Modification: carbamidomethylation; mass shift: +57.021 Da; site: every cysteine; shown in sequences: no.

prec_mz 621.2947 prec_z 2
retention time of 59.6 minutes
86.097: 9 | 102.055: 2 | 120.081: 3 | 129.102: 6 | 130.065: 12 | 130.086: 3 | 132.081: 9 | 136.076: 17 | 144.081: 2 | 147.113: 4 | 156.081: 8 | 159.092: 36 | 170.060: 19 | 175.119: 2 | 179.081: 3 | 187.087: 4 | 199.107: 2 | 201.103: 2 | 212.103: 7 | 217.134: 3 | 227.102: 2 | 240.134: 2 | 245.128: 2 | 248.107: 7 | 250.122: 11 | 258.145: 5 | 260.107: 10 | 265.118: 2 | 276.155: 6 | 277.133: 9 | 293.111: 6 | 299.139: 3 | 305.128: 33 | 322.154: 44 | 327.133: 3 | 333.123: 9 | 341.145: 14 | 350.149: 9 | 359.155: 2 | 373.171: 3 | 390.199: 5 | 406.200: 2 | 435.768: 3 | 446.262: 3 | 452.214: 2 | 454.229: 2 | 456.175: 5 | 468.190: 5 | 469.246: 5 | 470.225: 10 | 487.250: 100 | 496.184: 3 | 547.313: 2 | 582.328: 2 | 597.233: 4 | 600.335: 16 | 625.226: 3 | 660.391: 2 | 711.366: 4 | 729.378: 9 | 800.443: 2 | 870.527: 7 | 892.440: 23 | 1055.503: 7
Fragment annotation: 487.25 = y4 | 322.15 = a2 | 159.09 = Imm-W | 892.44 = y7 | 136.08 = Imm-Y | 600.34 = y5 | 341.15 = int PNE | 470.23 = y4-NH3 | 86.10 = Imm-L/I | 350.15 = b2 | 729.38 = y6 | 1055.50 = y8 | 212.10 = int PN | 129.10 = y1-H2O | 293.11 = int YE | 276.16 = y2 | 390.20 = y3 | 456.18 = int YYE | 258.15 = y2-H2O | 147.11 = y1 | 711.37 = y6-H2O | 373.17 = y3-NH3 | 130.09 = y1-NH3 | 327.13 = int YY | 299.14 = int YY-CO | 265.12 = int YE-CO | 102.06 = Imm-E | 454.23 = int EIPN | 406.20 = int YEI | 582.33 = y5-H2O
Peptide matches:
1) WYYEIPNEK - near certain, 99%
Monoisotopic mass: 1240.5764 Da | Error: -1.3 ppm | Matched intensity: 65% | Bond coverage: 8 of 8 | Taxon: Segatella baroniae

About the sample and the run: This one is from Segatella baroniae B14. The sample: strain: B14; material: cells; medium: M2-B. Peptides were generated by digestion with trypsin. Instrument: Q Exactive HF (fragmentation by HCD).